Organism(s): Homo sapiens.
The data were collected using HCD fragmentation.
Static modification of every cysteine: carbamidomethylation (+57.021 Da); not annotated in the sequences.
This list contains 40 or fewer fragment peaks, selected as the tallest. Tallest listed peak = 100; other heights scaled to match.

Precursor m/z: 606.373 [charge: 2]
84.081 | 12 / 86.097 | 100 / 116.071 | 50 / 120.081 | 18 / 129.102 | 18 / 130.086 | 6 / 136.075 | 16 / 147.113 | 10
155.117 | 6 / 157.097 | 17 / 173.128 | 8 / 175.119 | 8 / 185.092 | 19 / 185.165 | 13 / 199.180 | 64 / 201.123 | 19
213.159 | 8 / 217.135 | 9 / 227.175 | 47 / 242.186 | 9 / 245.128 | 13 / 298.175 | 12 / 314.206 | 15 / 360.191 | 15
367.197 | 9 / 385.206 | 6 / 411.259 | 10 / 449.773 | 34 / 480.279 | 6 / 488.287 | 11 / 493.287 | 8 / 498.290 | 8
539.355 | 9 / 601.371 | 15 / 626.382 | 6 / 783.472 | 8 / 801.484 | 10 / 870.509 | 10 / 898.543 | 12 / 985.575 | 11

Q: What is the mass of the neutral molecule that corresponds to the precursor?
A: It comes to 1210.731 Da, via (m/z − 1.00728) × 2.

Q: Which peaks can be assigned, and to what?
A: y1 at 116.071, y3 at 360.191, y4 at 488.287, y5 at 601.371, y7 at 801.484, y8 at 898.543, y8(2+) at 449.773, y9 at 985.575, y9(2+) at 493.287, b2 at 227.175, b3 at 314.206, b4 at 411.259, b5 at 498.290, y2-H2O at 245.128, y7-H2O at 783.472, b5-H2O at 480.279, a2 at 199.180, int SP-CO at 157.097, int LS-CO at 173.128, int SP at 185.092, int LS at 201.123, int LK at 242.186, int LSP at 298.175, int LSPS at 385.206, int PSILK at 539.355, imm K-NH3 at 84.081, imm L/I at 86.097, imm F at 120.081

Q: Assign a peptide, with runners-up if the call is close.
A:
- LLSPSILKPFP - 0.99

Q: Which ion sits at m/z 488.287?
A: The m/z 488.287 peak is y4, meaning the last 4 residues (KPFP), charge 1+.